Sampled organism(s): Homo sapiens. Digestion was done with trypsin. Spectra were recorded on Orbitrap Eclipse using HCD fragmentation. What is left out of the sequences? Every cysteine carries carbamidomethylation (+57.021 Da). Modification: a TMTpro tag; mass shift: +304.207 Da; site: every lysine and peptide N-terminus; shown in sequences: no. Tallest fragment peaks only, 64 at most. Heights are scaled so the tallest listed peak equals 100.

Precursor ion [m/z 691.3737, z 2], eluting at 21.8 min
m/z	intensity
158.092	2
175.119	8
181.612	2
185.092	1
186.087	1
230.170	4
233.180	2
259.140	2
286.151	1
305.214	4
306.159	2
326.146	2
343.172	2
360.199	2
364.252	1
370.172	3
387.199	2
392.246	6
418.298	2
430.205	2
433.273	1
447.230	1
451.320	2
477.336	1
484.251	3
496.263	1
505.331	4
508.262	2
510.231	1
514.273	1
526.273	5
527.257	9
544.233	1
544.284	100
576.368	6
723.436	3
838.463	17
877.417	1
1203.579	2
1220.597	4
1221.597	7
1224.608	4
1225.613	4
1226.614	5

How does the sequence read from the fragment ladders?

The precursor is at m/z 691.3737, its charge is 2+, and its neutral mass is 1380.733 Da.

Beginning at water plus a proton (19.018), read the y ions from the C-terminus:
y1 175.119: +156.101 = R
y3 360.199: +185.080 = maybe A + N, or G + Q; order not shown
y4 447.230: +87.031 = S
y5 544.284: +97.054 = P
y(n) 877.417: +333.133 = maybe F + W, or M(+15.99) + W; order not shown
Remainder from the last y ion to MH+: 504.32 = maybe L/I + S, or T + V, after taking off the terminal +304.21; order not shown

b series, read from the N-terminus, starting from a proton (1.007):
b1 392.246: +391.239 = S with the terminal +304.21
b2 505.331: +113.085 = L/I
b3 576.368: +71.037 = A
b4 723.436: +147.068 = F
b5 838.463: +115.027 = D

Reading, N- to C-terminus: SLAFDPS[185.080 Da]R (unresolved stretches are given as masses). Any L could be I.

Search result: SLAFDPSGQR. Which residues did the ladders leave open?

- GQ: calculated 185.080, observed 185.080
Peptide mass: 1380.732 Da (calculated).

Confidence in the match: almost certain
Peak labels: 158.092: y1-NH3, 175.119: y1, 185.092: int. PS, 186.087: int. GQ, 286.151: y2-NH3, 305.214: intact tag, 343.172: y3-NH3, 360.199: y3, 364.252: a1, 370.172: int. PSGQ, 392.246: b1, 430.205: y4-NH3, 447.230: y4, 477.336: a2, 505.331: b2, 526.273: y5-H2O, 527.257: y5-NH3, 544.284: y5, 576.368: b3, 723.436: b4, 838.463: b5, 877.417: y8